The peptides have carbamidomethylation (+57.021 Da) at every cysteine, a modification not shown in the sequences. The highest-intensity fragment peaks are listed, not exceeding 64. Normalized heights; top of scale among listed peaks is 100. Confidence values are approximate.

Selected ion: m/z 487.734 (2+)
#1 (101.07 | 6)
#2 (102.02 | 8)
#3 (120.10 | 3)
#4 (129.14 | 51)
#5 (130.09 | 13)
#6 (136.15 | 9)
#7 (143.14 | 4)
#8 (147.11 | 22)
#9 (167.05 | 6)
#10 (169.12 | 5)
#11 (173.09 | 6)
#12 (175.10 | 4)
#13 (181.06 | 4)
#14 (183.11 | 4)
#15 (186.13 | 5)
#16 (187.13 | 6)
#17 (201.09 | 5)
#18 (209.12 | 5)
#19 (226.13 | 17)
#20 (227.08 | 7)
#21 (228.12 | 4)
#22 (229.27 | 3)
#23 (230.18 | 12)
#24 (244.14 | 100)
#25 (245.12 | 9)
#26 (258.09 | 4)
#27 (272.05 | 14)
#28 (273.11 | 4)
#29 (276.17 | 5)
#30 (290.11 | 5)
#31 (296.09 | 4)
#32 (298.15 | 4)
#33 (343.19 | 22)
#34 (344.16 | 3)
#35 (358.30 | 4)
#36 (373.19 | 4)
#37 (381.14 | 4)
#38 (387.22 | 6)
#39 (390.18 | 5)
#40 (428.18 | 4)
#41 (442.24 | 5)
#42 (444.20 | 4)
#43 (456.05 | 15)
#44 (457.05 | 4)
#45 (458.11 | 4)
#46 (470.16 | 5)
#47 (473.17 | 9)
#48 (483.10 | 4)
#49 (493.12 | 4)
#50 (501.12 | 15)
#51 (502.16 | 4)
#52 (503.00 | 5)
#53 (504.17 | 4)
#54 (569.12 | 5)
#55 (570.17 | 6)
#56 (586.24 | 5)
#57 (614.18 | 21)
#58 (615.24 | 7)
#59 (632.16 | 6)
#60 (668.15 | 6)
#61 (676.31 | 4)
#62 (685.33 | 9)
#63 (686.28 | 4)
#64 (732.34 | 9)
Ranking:
1. ECDNLVPK, probability 99%
PTMs: only the fixed ones
Cleavages seen: 4 of 7
Residues whose order the peaks leave open: E1-C2, D3-L5
Peaks accounted for: [(102.02, "a1"), (129.14, "y1-H2O"), (147.11, "y1"), (226.13, "y2-H2O"), (244.14, "y2"), (272.05, "b2-H2O"), (290.11, "b2"), (343.19, "y3"), (501.12, "b4-H2O"), (614.18, "b5-H2O"), (632.16, "b5"), (685.33, "y6"), (686.28, "y6 M+1")]

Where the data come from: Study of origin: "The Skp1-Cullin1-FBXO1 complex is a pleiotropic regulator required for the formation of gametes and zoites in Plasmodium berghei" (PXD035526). The sample material stems from Plasmodium berghei anka. The study examines the role of the SKP1/Cullin1/FBXO1 E3 ubiquitin ligase complex across Plasmodium berghei development. These runs are anti-HA co-immunoprecipitations of HA-tagged complex components (for example RBX1, SKP1, FBXO1, FBXL2, CDPK1) from purified gametocytes or ookinetes, compared with untagged wild-type controls, to identify interacting proteins. Recorded for this sample: strain: ANKA; extract: anti-HA co-immunoprecipitation. The fragment scans are low resolution (about ±0.5 m/z).